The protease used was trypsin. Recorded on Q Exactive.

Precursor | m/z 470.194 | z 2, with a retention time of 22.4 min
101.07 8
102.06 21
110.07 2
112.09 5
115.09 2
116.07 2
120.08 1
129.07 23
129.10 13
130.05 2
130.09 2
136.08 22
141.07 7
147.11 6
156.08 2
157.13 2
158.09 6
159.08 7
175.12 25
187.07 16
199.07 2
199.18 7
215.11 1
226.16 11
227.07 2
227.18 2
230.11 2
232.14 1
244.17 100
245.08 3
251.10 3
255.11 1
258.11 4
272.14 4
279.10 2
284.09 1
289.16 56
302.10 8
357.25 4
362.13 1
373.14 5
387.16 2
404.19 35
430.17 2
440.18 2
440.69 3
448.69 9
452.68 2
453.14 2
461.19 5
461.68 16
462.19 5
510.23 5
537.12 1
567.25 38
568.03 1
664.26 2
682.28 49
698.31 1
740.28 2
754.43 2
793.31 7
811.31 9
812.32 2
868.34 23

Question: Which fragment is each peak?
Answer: 175.12 is y1 +R; 232.14 is y2 +G; 289.16 is y3 +G; 404.19 is y4 +D; 567.25 is y5 +Y; 682.28 is y6 +D; 868.34 is y8 +GE; 129.07 is b2 +AG; 258.11 is b3 +E; 373.14 is b4 +D; 158.09 is y1-NH3; 215.11 is y2-NH3; 272.14 is y3-NH3; 387.16 is y4-NH3; 793.31 is y7-H2O; 101.07 is a2; 230.11 is a3; 461.19 is prec-H2O++; 461.68 is prec-NH3++; 159.08 is int. GE-CO; 187.07 is int. GE; 227.07 is int. ED-H2O; 245.08 is int. ED; 251.10 is int. DY-CO; 279.10 is int. DY; 284.09 is int. GED-H2O; 302.10 is int. GED; 102.06 is imm. E; 112.09 is imm. R-NH3; 136.08 is imm. Y

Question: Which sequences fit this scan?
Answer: AGEDYDGGR, confident, 99%

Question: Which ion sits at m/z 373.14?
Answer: m/z 373.14 is identified as b4, representing the first 4 residues (AGED), charge 1+.

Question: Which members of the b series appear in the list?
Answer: b2, b3 and b4.